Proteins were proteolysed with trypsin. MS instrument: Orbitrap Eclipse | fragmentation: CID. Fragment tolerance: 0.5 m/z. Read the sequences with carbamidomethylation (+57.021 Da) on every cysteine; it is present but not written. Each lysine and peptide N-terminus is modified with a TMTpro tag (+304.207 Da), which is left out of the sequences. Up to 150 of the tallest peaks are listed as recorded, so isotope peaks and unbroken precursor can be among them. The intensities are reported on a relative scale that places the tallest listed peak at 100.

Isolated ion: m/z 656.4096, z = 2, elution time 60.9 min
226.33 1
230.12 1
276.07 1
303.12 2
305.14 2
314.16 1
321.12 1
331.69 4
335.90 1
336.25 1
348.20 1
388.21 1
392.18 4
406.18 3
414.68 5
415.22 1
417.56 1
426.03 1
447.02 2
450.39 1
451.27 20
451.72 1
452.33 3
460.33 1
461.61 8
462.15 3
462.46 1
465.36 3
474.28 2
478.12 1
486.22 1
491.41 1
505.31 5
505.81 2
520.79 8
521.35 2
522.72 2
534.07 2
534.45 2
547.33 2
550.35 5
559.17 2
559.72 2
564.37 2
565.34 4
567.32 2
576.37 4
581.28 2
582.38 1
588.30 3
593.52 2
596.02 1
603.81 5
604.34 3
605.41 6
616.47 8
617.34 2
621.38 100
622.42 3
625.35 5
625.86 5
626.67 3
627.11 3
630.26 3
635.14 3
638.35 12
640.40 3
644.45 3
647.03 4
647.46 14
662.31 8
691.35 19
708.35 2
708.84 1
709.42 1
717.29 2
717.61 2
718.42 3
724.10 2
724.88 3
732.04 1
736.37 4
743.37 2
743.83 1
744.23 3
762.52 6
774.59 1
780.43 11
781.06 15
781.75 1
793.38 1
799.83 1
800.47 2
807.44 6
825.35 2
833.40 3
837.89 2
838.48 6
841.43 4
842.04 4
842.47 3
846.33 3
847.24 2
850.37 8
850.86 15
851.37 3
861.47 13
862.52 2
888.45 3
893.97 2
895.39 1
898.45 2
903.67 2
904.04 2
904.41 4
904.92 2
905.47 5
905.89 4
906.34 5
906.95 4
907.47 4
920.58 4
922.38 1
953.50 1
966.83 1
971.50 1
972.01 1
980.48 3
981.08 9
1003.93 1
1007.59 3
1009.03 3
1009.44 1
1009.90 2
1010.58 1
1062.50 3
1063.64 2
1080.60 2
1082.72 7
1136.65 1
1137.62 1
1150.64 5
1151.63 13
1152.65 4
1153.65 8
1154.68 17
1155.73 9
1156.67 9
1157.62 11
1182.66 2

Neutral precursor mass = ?
Taking the proton mass 1.00728 off the m/z and then multiplying by 2 gives 1310.805 Da.

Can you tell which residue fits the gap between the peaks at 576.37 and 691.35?
That is a gap of 114.98, so it matches aspartate (D) (residue mass 115.03).

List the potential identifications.
SLADAVK, very high

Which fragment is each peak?
y3 = 621.38; y1 = 451.27; b4 = 691.35; parent-18(2+) = 647.46; b6 = 861.47; y5 = 807.44; b5 = 762.52; b2 = 505.31; y2 = 550.35; y4 = 736.37; b1 = 392.18; y6 = 920.58; b3 = 576.37; y4-18 = 718.42; y3 13C = 622.42; y3-17 = 604.34; b6 13C = 862.52

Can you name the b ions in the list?
b1, b2, b3, b4, b5 and b6.

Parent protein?
Malonyl CoA-acyl carrier protein transacylase (KY5_7336, A0A291QLK1), residues 2170 to 2176; it is shared, with other genes numbering 1.

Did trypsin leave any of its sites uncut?
Missed cleavages: none.

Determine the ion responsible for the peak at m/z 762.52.
Assignment for m/z 762.52: b5, i.e. the first 5 residues (SLADA), charge 1+.